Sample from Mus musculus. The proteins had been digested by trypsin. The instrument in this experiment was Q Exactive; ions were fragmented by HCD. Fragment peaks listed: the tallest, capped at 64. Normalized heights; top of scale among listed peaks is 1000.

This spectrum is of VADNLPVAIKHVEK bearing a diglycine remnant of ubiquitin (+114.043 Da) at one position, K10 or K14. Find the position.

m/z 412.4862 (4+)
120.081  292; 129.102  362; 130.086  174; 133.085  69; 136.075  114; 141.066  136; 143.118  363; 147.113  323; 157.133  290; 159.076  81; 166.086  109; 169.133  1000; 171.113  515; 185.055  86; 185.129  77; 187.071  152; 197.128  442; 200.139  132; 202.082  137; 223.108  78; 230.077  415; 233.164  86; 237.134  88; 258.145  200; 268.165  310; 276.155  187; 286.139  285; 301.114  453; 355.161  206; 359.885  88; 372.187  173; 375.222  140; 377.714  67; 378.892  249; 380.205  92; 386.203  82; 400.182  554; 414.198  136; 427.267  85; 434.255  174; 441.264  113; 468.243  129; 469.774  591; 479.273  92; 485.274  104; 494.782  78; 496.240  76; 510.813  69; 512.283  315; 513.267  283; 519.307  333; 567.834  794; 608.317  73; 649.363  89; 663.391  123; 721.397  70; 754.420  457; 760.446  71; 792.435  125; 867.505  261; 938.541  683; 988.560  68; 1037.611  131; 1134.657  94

Modification at K10 explains y1 at 147.113, y2 at 276.155 and y4 at 512.283; modification at K14 does not. The answer is K10, corresponding to VADNLPVAIK(+114.04)HVEK.

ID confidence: confident, 99%
Fragment matches: 129.102 (y1-H2O); 130.086 (y1-NH3); 143.118 (a2); 147.113 (y1); 157.133 (internal AI-CO); 159.076 (internal AD-CO); 169.133 (internal PV-CO); 171.113 (b2); 185.129 (internal AI); 187.071 (internal AD); 197.128 (internal PV); 202.082 (internal DN-CO); 230.077 (internal DN); 237.134 (internal HV); 258.145 (a3); 268.165 (internal PVA); 276.155 (y2); 286.139 (b3); 301.114 (internal ADN); 372.187 (a4); 375.222 (y3); 377.714 (y5^2); 378.892 (y9^3); 380.205 (internal K(+114.04)H); 400.182 (b4); 414.198 (internal ADNL); 427.267 (internal AIK(+114.04)); 434.255 (y6^2); 469.774 (y7^2); 479.273 (internal K(+114.04)HV); 485.274 (a5); 496.240 (b5-NH3); 512.283 (y4); 513.267 (b5); 519.307 (y8^2); 567.834 (y9^2); 608.317 (internal K(+114.04)HVE); 754.420 (y5); 760.446 (internal PVAIK(+114.04)H); 867.505 (y6); 938.541 (y7); 1037.611 (y8); 1134.657 (y9)